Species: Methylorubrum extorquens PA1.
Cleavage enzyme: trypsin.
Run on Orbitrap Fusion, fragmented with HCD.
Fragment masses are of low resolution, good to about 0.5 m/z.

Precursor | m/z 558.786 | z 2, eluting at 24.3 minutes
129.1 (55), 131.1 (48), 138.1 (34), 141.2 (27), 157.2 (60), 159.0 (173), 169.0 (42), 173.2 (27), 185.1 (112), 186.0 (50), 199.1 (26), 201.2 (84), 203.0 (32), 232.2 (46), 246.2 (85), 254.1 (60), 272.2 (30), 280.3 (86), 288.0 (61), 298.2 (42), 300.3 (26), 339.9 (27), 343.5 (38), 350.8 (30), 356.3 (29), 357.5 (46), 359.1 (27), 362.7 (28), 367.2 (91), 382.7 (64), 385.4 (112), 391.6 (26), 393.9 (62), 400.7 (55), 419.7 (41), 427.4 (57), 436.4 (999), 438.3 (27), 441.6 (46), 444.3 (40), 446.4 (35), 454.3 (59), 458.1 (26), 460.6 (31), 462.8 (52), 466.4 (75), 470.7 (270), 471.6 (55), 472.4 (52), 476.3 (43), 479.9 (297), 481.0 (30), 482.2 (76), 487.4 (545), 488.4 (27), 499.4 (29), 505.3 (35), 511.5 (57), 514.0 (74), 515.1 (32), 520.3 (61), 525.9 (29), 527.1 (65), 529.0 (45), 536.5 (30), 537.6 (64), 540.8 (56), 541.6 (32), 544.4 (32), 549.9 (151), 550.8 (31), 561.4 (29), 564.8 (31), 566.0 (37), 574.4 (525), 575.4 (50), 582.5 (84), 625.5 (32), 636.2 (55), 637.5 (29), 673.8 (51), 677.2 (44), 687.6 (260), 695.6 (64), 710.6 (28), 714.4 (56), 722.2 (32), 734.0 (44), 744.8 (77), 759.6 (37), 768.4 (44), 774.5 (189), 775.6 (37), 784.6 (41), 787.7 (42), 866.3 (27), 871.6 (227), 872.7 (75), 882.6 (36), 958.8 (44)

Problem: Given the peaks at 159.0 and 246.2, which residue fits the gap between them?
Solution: The spacing comes out at 87.2. That corresponds to serine (S), residue mass 87.0.

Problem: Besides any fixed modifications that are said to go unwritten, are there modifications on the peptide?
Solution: No, none.

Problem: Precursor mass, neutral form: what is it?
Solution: That works out to 1115.557 Da: (m/z − 1.00728) × 2.

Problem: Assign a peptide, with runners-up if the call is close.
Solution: SASPSLSPASGR (near certain, 99%)

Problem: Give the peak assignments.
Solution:
y9^2 436.4
y5 487.4
y6 574.4
y10^2 479.9
y7 687.6
y9 871.6
y8 774.5
b2 159.0
precursor-18^2 549.9
b3 246.2
y9 13C 872.7
y6 13C 575.4
a2 131.1
y2 232.2
y8 13C 775.6
b2-18 141.2
y5 13C 488.4